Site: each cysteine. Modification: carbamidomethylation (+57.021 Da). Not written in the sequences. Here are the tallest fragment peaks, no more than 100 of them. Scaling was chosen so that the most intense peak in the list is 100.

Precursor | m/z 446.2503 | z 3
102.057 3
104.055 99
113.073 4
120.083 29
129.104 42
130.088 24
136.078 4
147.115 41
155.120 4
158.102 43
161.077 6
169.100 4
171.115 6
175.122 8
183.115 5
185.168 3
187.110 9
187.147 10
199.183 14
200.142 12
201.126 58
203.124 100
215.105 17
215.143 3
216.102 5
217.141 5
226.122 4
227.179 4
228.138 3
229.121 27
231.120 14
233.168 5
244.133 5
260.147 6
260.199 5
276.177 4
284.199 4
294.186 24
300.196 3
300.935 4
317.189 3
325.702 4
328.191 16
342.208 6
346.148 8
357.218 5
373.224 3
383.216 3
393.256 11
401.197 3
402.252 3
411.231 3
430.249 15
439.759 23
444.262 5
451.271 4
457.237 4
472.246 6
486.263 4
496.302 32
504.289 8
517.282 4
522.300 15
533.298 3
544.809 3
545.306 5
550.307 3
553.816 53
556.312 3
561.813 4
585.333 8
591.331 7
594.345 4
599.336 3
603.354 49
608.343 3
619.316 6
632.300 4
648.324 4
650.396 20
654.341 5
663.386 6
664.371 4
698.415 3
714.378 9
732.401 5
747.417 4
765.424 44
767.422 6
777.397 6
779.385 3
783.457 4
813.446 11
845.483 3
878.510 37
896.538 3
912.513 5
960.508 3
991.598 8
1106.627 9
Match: MVDLLDKEVFK
Assignment confidence: 0.99
Calculated mass: 1335.7108 Da
Precursor mass error: +13.6 ppm
Share of listed intensity explained: 74%
Stretches of unproven order: none
Labelled peaks:
102.06,imm(E)
104.06,imm(M)
120.08,imm(F)
129.10,y1-H2O
130.09,y1-NH3
147.12,y1
187.11,int. VD-CO
199.18,int. LL-CO
201.13,int. DL-CO
203.12,a2
215.11,int. VD
227.18,int. LL
229.12,int. DL
231.12,b2
244.13,int. DK
276.18,y2-H2O
294.19,y2
317.19,y5-NH3^2
325.70,y5^2
328.19,int. VDL
342.21,int. DLL
346.15,b3
357.22,int. LDK
383.22,y6^2
393.26,y3
439.76,y7^2
457.24,int. DLLD
472.25,int. DKEV
486.26,int. LDKE
496.30,y8^2
504.29,y4-H2O
522.30,y4
544.81,y9-H2O^2
545.31,y9-NH3^2
553.82,y9^2
594.35,y10-H2O^2
603.35,y10^2
650.40,y5
747.42,y6-H2O
765.42,y6
878.51,y7
991.60,y8
1106.63,y9

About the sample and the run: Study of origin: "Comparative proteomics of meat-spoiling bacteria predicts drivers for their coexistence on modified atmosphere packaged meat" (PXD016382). Sample conditions: material: bacterial cells; medium: meat simulation medium; time: exponential growth phase. Digested with trypsin. Spectra from Q Exactive HF-X, fragmentation method HCD.